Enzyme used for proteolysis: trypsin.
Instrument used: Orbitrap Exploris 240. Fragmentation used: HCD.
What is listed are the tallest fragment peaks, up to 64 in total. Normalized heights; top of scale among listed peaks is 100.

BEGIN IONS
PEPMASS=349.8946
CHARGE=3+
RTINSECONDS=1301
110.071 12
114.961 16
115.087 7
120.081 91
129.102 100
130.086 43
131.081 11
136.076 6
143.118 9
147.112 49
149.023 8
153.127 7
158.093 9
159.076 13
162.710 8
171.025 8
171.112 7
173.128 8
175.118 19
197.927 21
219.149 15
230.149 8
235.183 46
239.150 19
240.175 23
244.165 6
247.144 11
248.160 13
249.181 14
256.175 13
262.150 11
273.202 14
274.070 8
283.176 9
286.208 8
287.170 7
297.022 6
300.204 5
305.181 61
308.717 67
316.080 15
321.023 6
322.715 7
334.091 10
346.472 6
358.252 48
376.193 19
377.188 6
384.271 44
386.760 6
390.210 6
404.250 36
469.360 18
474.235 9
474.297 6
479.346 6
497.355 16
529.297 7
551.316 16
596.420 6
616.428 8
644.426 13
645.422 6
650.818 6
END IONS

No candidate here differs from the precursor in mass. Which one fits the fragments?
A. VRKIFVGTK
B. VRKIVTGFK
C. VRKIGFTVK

Candidate A: VRKIFVGTK.

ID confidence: very high, 99%
Fragment ions: 120.081 -> b2-NH3++, 129.102 -> y1-H2O, 130.086 -> y1-NH3, 131.081 -> GT-CO internal, 147.112 -> y1, 159.076 -> GT internal, 219.149 -> FV-CO internal, 230.149 -> y2-H2O, 239.150 -> b2-NH3, 240.175 -> b4-H2O++, 247.144 -> FV internal, 248.160 -> y2, 249.181 -> b4++, 256.175 -> b2, 287.170 -> y3-H2O, 305.181 -> y3, 322.715 -> b5++, 384.271 -> b3, 404.250 -> y4, 469.360 -> a4, 479.346 -> b4-H2O, 497.355 -> b4, 551.316 -> y5, 616.428 -> a5, 644.426 -> b5